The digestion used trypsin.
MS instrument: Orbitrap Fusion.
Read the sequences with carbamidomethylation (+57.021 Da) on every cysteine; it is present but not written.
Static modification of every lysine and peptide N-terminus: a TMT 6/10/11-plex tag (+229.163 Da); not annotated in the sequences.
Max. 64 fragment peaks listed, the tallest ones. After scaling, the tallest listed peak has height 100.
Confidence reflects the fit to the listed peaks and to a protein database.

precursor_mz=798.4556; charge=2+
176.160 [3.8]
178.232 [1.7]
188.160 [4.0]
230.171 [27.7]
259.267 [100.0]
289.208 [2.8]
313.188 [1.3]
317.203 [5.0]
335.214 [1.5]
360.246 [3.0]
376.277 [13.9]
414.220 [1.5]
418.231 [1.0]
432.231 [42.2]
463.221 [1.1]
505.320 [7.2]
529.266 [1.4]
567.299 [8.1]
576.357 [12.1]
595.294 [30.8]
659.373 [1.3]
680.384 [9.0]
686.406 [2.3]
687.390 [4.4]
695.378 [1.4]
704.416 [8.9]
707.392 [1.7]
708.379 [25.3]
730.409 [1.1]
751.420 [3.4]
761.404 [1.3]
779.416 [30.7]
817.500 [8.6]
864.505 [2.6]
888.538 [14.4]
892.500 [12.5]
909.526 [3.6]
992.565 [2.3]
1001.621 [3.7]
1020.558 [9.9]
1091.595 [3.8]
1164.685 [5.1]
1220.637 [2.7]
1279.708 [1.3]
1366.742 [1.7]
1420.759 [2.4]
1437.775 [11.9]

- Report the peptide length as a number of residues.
  Peptide length = 10 residues.

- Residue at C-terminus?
  K, that is, lysine.

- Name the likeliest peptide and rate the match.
  SDYIALQAEK (0.99)

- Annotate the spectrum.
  {"cleaved tag": 230.171, "a1": 289.208, "internal ALQ": 313.188, "b1": 317.203, "y1": 376.277, "b2-H2O": 414.220, "b2": 432.231, "internal DYIA": 463.221, "y2": 505.320, "a3": 567.299, "y3": 576.357, "b3": 595.294, "a4": 680.384, "y4-H2O": 686.406, "y4-NH3": 687.390, "y4": 704.416, "b4": 708.379, "a5": 751.420, "b5-H2O": 761.404, "b5": 779.416, "y5": 817.500, "a6": 864.505, "y6": 888.538, "b6": 892.500, "a7": 992.565, "y7": 1001.621, "b7": 1020.558, "b8": 1091.595, "y8": 1164.685, "b9": 1220.637, "y9": 1279.708}

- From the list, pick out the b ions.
  b1, b2, b3, b4, b5, b6, b7, b8 and b9.

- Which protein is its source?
  Spore coat protein B (cotB, P07789), residues 47 to 56.

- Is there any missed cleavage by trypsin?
  Zero missed sites.

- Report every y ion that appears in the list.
  y1, y2, y3, y4, y5, y6, y7, y8 and y9.